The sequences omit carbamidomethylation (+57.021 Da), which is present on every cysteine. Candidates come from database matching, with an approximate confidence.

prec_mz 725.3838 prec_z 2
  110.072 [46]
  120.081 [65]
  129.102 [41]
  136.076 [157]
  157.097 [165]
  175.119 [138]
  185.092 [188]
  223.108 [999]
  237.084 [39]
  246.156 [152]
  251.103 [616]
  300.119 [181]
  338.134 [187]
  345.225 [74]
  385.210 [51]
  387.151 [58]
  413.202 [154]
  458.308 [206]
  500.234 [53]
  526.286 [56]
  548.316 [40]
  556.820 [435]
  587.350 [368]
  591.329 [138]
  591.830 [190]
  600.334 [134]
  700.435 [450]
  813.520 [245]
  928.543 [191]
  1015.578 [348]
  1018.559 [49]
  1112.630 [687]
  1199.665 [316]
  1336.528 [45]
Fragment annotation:
mz,ion
175.12,y1 +R
246.16,y2 +A
345.23,y3 +V
458.31,y4 +L
587.35,y5 +E
700.44,y6 +I
813.52,y7 +L
928.54,y8 +D
1015.58,y9 +S
1112.63,y10 +P
556.82,y10(2+)
1199.67,y11 +S
600.33,y11(2+)
251.10,b2 +SY
338.13,b3 +S
591.33,y11-H2O(2+)
223.11,a2
157.10,SP-CO internal
185.09,SP internal
300.12,PSD internal
387.15,SPSD internal
413.20,PSDL internal
526.29,PSDLI internal
136.08,immonium Y
591.83,y11-H2O(2+) isotope
Rank 1: SYSPSDLIELVAR [0.99]
Mods: none; Monoisotopic mass: 1448.7511 Da; Mass error: +1.3 ppm; Intensity explained: 94%; Cleavages seen: 11 of 12; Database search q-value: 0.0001; Taxon: Mus musculus; Precursor neutral mass: 1448.753 Da; Residues whose order the peaks leave open: S1-Y2

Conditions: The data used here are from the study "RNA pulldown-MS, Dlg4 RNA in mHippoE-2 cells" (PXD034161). The sample analysed here came from Mus musculus. The sample: strain: mHippoE-2; material: hippocampal cell line lysate; extract: RNA pulldown, streptavidin-agarose, biotin elution. Digestion protease: trypsin. The instrument in this experiment was Q Exactive HF.